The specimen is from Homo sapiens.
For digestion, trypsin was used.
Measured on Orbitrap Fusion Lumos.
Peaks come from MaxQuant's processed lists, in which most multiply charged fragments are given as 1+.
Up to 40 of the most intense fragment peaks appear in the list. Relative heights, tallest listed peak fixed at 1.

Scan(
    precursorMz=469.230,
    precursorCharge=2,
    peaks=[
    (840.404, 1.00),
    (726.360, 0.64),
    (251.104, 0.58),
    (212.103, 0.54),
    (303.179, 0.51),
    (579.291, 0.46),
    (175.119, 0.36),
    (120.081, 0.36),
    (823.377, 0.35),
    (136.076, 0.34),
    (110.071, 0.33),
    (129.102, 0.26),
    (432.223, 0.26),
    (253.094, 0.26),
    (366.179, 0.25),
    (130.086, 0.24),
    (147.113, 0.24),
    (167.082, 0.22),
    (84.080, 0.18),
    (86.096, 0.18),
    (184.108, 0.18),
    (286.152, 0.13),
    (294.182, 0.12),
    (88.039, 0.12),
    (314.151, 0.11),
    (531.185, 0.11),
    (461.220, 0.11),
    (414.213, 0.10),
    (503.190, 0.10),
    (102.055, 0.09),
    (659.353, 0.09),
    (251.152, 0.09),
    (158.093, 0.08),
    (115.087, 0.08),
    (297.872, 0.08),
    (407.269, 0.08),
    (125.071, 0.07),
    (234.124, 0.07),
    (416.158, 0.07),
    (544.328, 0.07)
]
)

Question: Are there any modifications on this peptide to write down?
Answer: Modifications to report: none.

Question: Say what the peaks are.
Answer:
175.119 → y1
303.179 → y2
432.223 → y3
579.291 → y4
726.360 → y5
840.404 → y6
212.103 → b2
158.093 → y1-17
286.152 → y2-17
414.213 → y3-18
823.377 → y6-17
184.108 → a2
102.055 → E immonium
120.081 → F immonium

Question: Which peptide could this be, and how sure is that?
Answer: PNFFEQR
Confidence: almost certain, 99%

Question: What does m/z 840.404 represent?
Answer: The ion y6 gives the peak at m/z 840.404; it corresponds to the last 6 residues (NFFEQR), charge 1+.